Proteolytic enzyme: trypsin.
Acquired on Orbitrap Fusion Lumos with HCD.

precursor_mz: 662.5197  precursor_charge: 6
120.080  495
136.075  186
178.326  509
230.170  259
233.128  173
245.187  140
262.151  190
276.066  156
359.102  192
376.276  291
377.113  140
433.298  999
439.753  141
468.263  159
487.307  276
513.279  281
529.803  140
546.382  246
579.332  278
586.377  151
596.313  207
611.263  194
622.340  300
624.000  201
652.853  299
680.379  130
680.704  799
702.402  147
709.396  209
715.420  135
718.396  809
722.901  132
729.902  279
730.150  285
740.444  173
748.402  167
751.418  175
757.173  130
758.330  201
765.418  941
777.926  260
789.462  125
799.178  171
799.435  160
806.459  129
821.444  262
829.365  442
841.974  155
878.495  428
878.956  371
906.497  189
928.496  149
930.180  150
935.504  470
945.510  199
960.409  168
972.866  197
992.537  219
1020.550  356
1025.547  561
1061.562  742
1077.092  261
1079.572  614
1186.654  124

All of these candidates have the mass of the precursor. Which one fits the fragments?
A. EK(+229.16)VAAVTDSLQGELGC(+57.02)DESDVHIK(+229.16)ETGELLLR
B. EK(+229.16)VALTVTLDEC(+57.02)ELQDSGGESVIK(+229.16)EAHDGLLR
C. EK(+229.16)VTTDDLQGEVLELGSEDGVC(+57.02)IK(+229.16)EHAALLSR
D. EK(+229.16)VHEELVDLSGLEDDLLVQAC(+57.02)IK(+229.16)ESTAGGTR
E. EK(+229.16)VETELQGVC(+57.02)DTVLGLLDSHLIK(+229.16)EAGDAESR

E

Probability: 99%
Fragment ions:
718.396: y18^3
680.704: y17^3
935.504: y15^2
878.956: y14^2
1020.550: y17^2
622.340: b9^2
652.853: y10^2
487.307: b2
821.444: y13^2
1077.092: y18^2
777.926: y12^2
230.170: tag ion
709.396: y11^2
596.313: y9^2
624.000: y15^3
945.510: b6
359.102: int(C(+57.02)DT-H2O)
262.151: y2
751.418: y19^3
799.435: b5-NH3
586.377: b3
377.113: int(C(+57.02)DT)
529.803: b7^2
715.420: b4
1186.654: b8